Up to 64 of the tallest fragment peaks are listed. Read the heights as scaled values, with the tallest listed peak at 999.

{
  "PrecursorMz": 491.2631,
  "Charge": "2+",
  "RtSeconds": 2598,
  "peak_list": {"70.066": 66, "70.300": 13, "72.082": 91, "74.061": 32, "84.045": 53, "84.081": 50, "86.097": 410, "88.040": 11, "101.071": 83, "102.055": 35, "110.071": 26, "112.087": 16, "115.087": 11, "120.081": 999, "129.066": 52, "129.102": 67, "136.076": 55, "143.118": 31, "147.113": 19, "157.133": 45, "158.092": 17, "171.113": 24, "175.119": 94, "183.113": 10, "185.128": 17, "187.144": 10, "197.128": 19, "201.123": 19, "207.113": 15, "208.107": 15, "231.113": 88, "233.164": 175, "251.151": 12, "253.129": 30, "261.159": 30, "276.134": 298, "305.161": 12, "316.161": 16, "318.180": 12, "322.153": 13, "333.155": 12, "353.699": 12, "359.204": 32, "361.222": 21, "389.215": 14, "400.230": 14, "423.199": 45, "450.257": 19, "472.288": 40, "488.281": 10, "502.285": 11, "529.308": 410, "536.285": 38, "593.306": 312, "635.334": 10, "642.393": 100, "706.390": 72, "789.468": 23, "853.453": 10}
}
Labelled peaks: 175.12 y1 | 322.15 y2 | 423.20 y3 | 536.29 y4 | 593.31 y5 | 706.39 y6 | 353.70 y6(2+) | 853.45 y7 | 129.07 b2 | 276.13 b3 | 389.22 b4 | 158.09 y1-17 | 359.20 y3-64 | 472.29 y4-64 | 529.31 y5-64 | 642.39 y6-64 | 101.07 a2 | 361.22 a4 | 143.12 internal-IG-28 | 171.11 internal-IG | 233.16 internal-FI-28 | 261.16 internal-FI | 318.18 internal-FIG | 74.06 Imm-T | 86.10 Imm-L/I | 112.09 Imm-R-17 | 120.08 Imm-F
Sequence: GAFIGLTM(ox)R
Assignment confidence: near certain, 99%
PTMs: oxidation on M8 | Elemental formula: C43H72N12O12S | Calculated monoisotopic mass: 980.5113 Da | Matched intensity: 79% | Bond coverage: 7 of 8 | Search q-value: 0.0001 | Protein: Xylulose kinase (xylB, Q2RGW8) | Organism: Moorella thermoacetica | Measured neutral mass: 980.512 Da

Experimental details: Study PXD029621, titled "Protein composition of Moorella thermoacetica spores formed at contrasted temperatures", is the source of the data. The specimen is from Moorella thermoacetica ATCC 39073. Conditions of this sample: strain: ATCC 39073; material: spores; treatment: sporulation at 55 °C; medium: meat liver agar; extract: total spore protein extract. Protease: trypsin. Measured on Exactive Plus (HCD).